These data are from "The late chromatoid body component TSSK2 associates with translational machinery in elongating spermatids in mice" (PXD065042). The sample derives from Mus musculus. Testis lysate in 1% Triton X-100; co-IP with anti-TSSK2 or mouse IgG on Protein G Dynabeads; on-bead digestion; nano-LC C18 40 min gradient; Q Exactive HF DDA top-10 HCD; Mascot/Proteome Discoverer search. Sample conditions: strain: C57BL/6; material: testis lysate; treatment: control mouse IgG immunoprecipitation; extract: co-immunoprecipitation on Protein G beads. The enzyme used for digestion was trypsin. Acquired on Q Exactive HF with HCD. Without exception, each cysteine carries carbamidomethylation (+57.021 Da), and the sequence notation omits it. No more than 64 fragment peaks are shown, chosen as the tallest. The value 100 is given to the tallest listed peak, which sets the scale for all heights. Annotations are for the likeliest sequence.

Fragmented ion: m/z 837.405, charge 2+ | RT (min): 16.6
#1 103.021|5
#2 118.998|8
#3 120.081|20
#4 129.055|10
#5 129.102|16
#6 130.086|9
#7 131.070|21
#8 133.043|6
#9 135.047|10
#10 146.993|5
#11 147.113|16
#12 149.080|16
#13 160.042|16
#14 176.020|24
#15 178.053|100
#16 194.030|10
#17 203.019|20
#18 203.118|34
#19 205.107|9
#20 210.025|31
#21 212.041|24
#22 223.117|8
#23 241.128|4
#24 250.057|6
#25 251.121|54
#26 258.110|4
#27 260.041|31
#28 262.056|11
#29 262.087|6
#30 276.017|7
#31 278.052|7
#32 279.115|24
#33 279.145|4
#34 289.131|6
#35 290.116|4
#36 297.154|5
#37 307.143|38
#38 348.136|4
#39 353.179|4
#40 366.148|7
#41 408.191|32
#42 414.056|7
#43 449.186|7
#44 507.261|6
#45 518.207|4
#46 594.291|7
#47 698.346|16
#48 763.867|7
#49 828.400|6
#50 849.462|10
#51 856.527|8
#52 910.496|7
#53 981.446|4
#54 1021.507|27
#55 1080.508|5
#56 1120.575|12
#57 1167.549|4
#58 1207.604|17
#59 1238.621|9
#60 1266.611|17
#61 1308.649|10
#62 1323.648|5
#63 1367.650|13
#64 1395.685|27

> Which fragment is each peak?
251.121: a2; 307.143: y2; 408.191: y3; 1395.685: y13; 1021.507: y9; 279.115: b2; 120.081: imm(F); 1207.604: y11; 1266.611: b12; 147.113: y1; 698.346: y13^2; 129.102: y1-H2O; 1367.650: b13; 1120.575: y10; 849.462: y7; 1308.649: y12; 1238.621: a12; 130.086: y1-NH3; 366.148: b3; 449.186: b4-H2O; 763.867: y14^2; 594.291: y5; 133.043: imm(C(cam)); 289.131: y2-H2O; 828.400: p-H2O^2; 262.087: internal TC; 507.261: y4; 1080.508: b10; 348.136: b3-H2O; 1167.549: b11; 290.116: y2-NH3; 981.446: b9

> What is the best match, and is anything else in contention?
1. FMSTSVGDRVSVTCK - 99%

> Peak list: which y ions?
y1, y2, y3, y4, y5, y7, y9, y10, y11, y12, y13 and y14.

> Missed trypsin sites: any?
1, namely after R9.

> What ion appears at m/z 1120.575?
m/z 1120.575 is assigned as y10, that is, the last 10 residues (VGDRVSVTCK), charge 1+.